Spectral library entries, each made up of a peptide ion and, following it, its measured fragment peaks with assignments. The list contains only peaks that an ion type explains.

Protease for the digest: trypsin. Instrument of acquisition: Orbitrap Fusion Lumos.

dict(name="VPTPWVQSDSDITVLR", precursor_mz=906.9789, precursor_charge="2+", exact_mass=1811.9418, mzs=[159.092, 169.133, 171.113, 175.119, 181.097, 197.128, 199.108, 256.144, 284.139, 288.203, 298.175, 367.179, 385.187, 488.319, 511.269, 601.402, 803.460, 918.481, 1005.521, 1115.565, 1116.546, 1133.578, 1232.645, 1418.722, 1515.778, 1616.829, 1812.946], intensities=[11.73, 16.24, 9.14, 20.97, 5.14, 27.61, 15.12, 33.37, 74.85, 5.86, 10.27, 5.01, 4.06, 8.16, 7.99, 34.25, 37.38, 10.14, 61.28, 7.23, 23.27, 96.68, 93.31, 22.18, 100.00, 22.94, 17.11], assignment=["W immonium", "a2", "PT-CO internal", "y1", "PT-H2O internal", "b2", "PT internal", "PW-CO internal", "PW internal", "y2", "b3", "TPW-H2O internal", "TPW internal", "y4", "PWVQ internal", "y5", "y7", "y8", "y9", "y10-H2O", "y10-NH3", "y10", "y11", "y12", "y13", "y14", "p"])
Confidence: very strong, 99%

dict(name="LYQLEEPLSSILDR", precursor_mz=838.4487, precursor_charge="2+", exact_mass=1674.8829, mzs=[101.071, 102.054, 136.075, 158.094, 175.119, 183.148, 211.143, 214.154, 241.082, 242.149, 243.134, 249.160, 259.093, 277.155, 290.145, 292.128, 354.166, 371.192, 372.174, 403.225, 405.212, 498.292, 500.232, 516.316, 603.346, 690.382, 691.370, 803.453, 882.511, 900.512, 1011.546, 1029.557, 1140.587, 1158.597, 1271.676, 1382.708, 1399.729], intensities=[17.63, 2.08, 17.91, 1.42, 21.51, 2.76, 2.43, 6.03, 2.41, 6.88, 3.31, 23.38, 5.55, 12.93, 3.19, 14.62, 3.92, 4.44, 3.81, 2.86, 25.24, 2.72, 3.18, 2.31, 5.46, 7.59, 5.29, 3.26, 3.04, 100.00, 6.01, 42.68, 5.42, 49.66, 40.84, 7.76, 7.20], assignment=["Q immonium", "E immonium", "Y immonium", "y1-NH3", "y1", "PL-CO internal", "PL internal", "QL-CO internal", "EE-H2O internal", "QL internal", "LE internal", "a2", "EE internal", "b2", "y2", "YQ internal", "LEE-H2O internal", "QLE internal", "LEE internal", "y3", "b3", "PLSSI internal", "QLEE internal", "y4", "y5", "y6", "y12-H2O^2", "y7", "y8-H2O", "y8", "y9-H2O", "y9", "y10-H2O", "y10", "y11", "y12-NH3", "y12"])
Confidence: very strong, 99%

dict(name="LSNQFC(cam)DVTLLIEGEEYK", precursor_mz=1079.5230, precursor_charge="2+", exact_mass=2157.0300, mzs=[101.070, 120.080, 129.102, 136.076, 147.112, 187.071, 201.123, 202.083, 243.109, 276.063, 310.175, 316.113, 316.150, 330.138, 375.135, 390.177, 421.204, 426.202, 439.217, 443.225, 568.263, 590.282, 625.280, 736.315, 754.327, 867.407, 980.493, 1093.578, 1194.622, 1293.688, 1408.707, 1568.765, 1715.822], intensities=[13.60, 14.19, 13.58, 10.80, 16.58, 11.38, 21.17, 12.07, 52.83, 15.26, 52.35, 17.81, 10.68, 40.90, 10.64, 15.90, 25.14, 11.95, 22.32, 16.04, 16.41, 16.16, 100.00, 24.76, 94.22, 84.75, 65.08, 32.20, 81.58, 27.14, 17.80, 29.17, 10.30], assignment=["Q immonium", "F immonium", "y1-H2O", "Y immonium", "y1", "EG internal", "b2", "SN internal", "NQ internal", "C(cam)D internal", "y2", "EGE internal", "DVT internal", "SNQ internal", "C(cam)DV internal", "NQF internal", "y3-H2O", "b4-NH3", "y3", "b4", "y4", "b5", "y5", "y6-H2O", "y6", "y7", "y8", "y9", "y10", "y11", "y12", "y13", "y14"])
Confidence: very strong, 99%

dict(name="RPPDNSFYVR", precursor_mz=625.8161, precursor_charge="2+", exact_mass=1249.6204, mzs=[112.087, 120.081, 136.076, 157.108, 158.092, 175.119, 257.160, 449.214, 466.239, 616.810, 667.315, 785.392, 814.381, 949.451, 977.441, 997.470, 1094.521], intensities=[13.07, 21.52, 15.64, 26.76, 7.48, 55.03, 7.67, 27.72, 25.18, 35.51, 7.93, 54.87, 22.15, 8.69, 23.80, 23.30, 100.00], assignment=["R-NH3 immonium", "F immonium", "Y immonium", "y1-H2O", "y1-NH3", "y1", "y2-NH3", "b4-NH3", "b4", "p-H2O^2", "b6", "y6", "b7", "a8", "b8", "y8", "y9"])
Confidence: very strong, 99%

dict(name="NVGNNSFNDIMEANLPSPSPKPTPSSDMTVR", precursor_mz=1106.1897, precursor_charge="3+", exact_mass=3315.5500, mzs=[120.080, 129.102, 157.097, 167.081, 172.072, 175.118, 185.092, 186.123, 214.118, 226.155, 230.077, 254.113, 261.090, 271.139, 315.128, 332.127, 343.160, 369.177, 377.144, 385.183, 410.242, 446.173, 482.198, 506.275, 569.233, 594.324, 608.341, 793.894, 892.416, 955.992, 1047.510, 1075.484, 1090.517, 1121.545, 1315.673, 1499.753, 1683.832, 1796.919, 1981.998, 2111.042, 2470.181, 2584.232], intensities=[3.21, 5.49, 3.21, 3.64, 3.95, 11.89, 6.09, 39.28, 18.19, 17.96, 3.76, 3.33, 6.43, 4.02, 5.90, 5.28, 4.95, 4.90, 5.67, 3.82, 3.43, 4.99, 4.34, 27.54, 4.09, 6.65, 3.31, 5.16, 29.13, 3.67, 4.93, 3.52, 82.57, 7.40, 41.48, 38.55, 100.00, 23.03, 22.38, 25.24, 9.79, 17.50], assignment=["F immonium", "VG-CO internal", "VG internal", "PS-H2O internal", "GN internal", "y1", "PS internal", "a2", "b2", "PK internal", "ND internal", "b3-NH3", "ME internal", "b3", "EAN internal", "MEA internal", "NDI internal", "PSPS internal", "FND internal", "b4", "PSPK internal", "MEAN internal", "b5-NH3", "y4", "b6-NH3", "PSPSPK internal", "PSPKPT internal", "y15^2", "y8", "y18^2", "y20-NH3^2", "b10", "y10", "y21^2", "y12", "y14", "y16", "y17", "y19", "y20", "y23", "y24"])
Confidence: very strong, 99%